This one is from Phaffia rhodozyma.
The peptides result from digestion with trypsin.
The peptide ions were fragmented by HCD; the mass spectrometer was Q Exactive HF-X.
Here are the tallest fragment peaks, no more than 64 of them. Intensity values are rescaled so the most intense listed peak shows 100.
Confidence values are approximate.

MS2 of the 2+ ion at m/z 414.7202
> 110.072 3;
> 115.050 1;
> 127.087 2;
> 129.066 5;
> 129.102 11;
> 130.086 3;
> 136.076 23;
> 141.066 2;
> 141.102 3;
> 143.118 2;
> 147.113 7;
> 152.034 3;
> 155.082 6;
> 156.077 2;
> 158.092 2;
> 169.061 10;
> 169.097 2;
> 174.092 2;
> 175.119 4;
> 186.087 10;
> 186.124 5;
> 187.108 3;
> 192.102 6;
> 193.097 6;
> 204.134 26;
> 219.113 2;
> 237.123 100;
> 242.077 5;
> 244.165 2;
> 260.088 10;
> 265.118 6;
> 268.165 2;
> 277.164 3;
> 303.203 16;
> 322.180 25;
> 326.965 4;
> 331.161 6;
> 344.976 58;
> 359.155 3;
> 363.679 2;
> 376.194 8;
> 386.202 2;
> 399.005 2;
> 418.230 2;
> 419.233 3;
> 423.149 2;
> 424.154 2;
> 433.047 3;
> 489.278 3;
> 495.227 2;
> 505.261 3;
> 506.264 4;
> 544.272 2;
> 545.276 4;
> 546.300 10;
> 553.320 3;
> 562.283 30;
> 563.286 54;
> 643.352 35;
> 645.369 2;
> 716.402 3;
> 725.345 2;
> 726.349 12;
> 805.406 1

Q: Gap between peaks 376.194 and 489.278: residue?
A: That is a gap of 113.084, so it matches leucine or isoleucine (L/I) (residue mass 113.084).

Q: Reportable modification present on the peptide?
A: No, there is none to report.

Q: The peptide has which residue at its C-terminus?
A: It is arginine (R).

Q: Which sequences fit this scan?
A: GQPGLGGSR (confidence 99%)

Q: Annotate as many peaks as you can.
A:
a2	158.092
b2-NH3	169.061
y1	175.119
b2	186.087
y7++	322.180
y4	376.194
y5	489.278
y6	546.300
y7	643.352
Probable second peptide in the scan: TYGSDVGK, charge 2, m/z 413.70; its peaks: y1 147.113, y2 204.134, b2 265.118, y3 303.203, y4 418.230, y5 505.261, y6 562.283, y7 725.345